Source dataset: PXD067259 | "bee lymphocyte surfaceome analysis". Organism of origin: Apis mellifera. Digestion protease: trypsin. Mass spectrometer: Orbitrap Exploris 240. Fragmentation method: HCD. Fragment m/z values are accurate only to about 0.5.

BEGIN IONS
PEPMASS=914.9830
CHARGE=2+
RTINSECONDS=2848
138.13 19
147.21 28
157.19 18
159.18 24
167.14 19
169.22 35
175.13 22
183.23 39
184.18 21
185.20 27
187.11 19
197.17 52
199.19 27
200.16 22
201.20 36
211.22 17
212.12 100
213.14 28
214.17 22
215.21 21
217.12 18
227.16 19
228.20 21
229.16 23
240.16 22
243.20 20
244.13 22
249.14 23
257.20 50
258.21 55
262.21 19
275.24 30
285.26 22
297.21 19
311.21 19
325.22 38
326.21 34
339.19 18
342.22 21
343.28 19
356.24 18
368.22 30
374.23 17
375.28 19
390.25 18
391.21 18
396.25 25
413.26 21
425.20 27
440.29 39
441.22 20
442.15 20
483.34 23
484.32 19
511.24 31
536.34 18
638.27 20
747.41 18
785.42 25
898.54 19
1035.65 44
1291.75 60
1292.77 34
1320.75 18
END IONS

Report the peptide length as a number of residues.
16 residues long.

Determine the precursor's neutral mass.
From (m/z − 1.00728) × 2 we get 1827.951 Da.

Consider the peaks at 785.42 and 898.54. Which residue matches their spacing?
The gap comes to 113.12. The residue that fits is leucine or isoleucine (L/I), residue mass 113.08.

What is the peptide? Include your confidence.
LAPNIDAVHLFTFDQK (confidence 0.99)

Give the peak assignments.
258.21 [y2-17], 257.20 [y2-18], 1035.65 [y8], 275.24 [y2], 368.22 [a4], 147.21 [y1], 185.20 [b2], 785.42 [y6], 396.25 [b4], 638.27 [y5], 898.54 [y7], 167.14 [b2-18], 1320.75 [y11], 157.19 [a2], 390.25 [y3]

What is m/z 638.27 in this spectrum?
What appears at m/z 638.27 is y5, namely the last 5 residues (TFDQK), charge 1+.

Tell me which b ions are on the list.
b2 and b4.

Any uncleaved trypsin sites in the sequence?
None present.